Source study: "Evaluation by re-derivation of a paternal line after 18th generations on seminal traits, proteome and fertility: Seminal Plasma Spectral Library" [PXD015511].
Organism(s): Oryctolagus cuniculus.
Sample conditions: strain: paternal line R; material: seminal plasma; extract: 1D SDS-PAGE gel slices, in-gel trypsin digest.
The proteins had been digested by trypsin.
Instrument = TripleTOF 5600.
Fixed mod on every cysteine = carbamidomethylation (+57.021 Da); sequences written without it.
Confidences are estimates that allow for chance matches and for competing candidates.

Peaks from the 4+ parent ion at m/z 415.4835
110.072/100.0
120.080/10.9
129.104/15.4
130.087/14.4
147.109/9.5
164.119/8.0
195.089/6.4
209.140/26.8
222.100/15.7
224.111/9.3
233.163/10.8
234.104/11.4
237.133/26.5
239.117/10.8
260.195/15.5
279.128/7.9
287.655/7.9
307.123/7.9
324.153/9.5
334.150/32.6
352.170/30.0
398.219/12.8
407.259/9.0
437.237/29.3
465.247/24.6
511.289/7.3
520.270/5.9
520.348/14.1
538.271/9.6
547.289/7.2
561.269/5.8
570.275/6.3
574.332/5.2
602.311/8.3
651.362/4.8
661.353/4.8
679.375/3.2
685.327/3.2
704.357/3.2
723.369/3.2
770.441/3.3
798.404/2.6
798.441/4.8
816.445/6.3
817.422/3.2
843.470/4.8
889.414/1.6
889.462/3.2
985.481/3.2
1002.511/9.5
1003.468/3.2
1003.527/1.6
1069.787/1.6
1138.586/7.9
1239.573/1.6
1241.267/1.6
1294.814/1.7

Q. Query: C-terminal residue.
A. Lysine (K)

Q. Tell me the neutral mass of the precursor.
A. 1657.905 Da, i.e. (m/z − 1.00728) × 4.

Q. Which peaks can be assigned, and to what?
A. H immonium (110.072) | b3-H2O (334.150) | a2 (209.140) | b2 (237.133) | b4 (465.247) | y2 (260.195) | y1-NH3 (130.087) | y4 (520.348) | internal-HLF (398.219) | F immonium (120.080) | b8 (1002.511) | y3 (407.259) | b5 (602.311) | b7 (816.445) | b7-H2O (798.441)

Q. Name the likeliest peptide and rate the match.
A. HVDIHTLWHLFLK
Reliability: 99%

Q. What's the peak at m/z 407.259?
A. The peak at m/z 407.259 belongs to y3, i.e. the last 3 residues (FLK), charge 1+.

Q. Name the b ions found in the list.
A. b2, b4, b5, b7 and b8.

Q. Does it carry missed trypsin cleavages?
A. It has none.